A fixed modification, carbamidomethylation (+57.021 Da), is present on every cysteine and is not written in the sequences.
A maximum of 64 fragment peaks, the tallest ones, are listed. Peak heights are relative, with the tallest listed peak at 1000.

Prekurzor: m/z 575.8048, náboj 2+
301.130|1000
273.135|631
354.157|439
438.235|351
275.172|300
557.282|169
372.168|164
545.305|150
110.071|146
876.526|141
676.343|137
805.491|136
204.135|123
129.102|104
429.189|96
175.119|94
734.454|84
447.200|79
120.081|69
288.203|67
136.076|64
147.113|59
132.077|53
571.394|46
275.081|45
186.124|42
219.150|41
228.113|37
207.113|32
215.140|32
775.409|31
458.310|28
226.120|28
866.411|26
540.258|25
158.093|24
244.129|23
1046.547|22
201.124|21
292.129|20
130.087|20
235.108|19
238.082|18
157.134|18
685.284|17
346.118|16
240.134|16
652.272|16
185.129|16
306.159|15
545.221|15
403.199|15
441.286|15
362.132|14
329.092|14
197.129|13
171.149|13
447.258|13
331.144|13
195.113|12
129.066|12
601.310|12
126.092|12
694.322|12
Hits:
  NCAAYLK(+42.01)LR	40%
Fragment annotation: 876.526 -> y7+, 805.491 -> y6+, 175.119 -> y1+, 734.454 -> y5+, 288.203 -> y2+, 136.076 -> immonium Y, 571.394 -> y4+, 275.081 -> b2+, 458.310 -> y3+, 158.093 -> y1-NH3+, 346.118 -> b3+, 441.286 -> y3-NH3+, 329.092 -> b3-NH3+, 126.092 -> immonium K(ac)-NH3

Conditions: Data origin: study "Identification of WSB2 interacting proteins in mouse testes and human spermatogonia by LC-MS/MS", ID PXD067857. The study covers Homo sapiens and Mus musculus. Digestion of the proteins employed trypsin. Instrument of acquisition: Orbitrap Fusion Lumos. Processing: isotope clusters collapsed and converted to charge 1; other peaks left as measured.